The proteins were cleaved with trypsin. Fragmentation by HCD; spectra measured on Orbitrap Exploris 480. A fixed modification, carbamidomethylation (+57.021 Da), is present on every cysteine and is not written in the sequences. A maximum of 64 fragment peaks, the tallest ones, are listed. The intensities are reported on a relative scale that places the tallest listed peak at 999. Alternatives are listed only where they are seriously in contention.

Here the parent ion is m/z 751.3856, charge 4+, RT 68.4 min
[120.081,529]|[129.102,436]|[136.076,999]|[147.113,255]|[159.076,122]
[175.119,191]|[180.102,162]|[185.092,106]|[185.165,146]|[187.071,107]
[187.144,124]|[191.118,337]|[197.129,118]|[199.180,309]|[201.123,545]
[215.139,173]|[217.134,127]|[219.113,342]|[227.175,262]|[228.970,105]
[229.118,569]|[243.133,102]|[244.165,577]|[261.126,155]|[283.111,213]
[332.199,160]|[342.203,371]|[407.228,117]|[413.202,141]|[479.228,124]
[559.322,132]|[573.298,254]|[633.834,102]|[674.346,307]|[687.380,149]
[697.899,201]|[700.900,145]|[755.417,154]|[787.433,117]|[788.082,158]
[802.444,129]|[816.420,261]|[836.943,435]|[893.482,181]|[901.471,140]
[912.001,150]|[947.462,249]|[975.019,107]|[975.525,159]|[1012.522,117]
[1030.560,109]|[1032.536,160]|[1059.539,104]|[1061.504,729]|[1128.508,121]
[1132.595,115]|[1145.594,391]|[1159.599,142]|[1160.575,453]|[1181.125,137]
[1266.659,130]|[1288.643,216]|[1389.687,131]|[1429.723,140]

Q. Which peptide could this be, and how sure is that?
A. AFLM(+15.99)YPSLDYIYDGLHRPSQVLYPK
Est. probability: 99%

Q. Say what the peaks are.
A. 120.081 -> imm F, 129.102 -> y1-H2O, 136.076 -> imm Y, 147.113 -> y1, 191.118 -> a2, 219.113 -> b2, 244.165 -> y2, 332.199 -> b3, 407.228 -> y3, 413.202 -> PSLD internal, 479.228 -> b4, 697.899 -> y12++, 755.417 -> y13++, 836.943 -> y14++, 893.482 -> y15++, 975.019 -> y16++, 975.525 -> y16++ isotope, 1032.536 -> y17++, 1132.595 -> y19++, 1181.125 -> y20++

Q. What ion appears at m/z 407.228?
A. Peak m/z 407.228 -> y3: the last 3 residues (YPK), charge 1+.

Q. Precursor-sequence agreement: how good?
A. The m/z should be 751.3835 in theory, so the error is +2.8 ppm.

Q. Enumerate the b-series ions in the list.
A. b2, b3 and b4.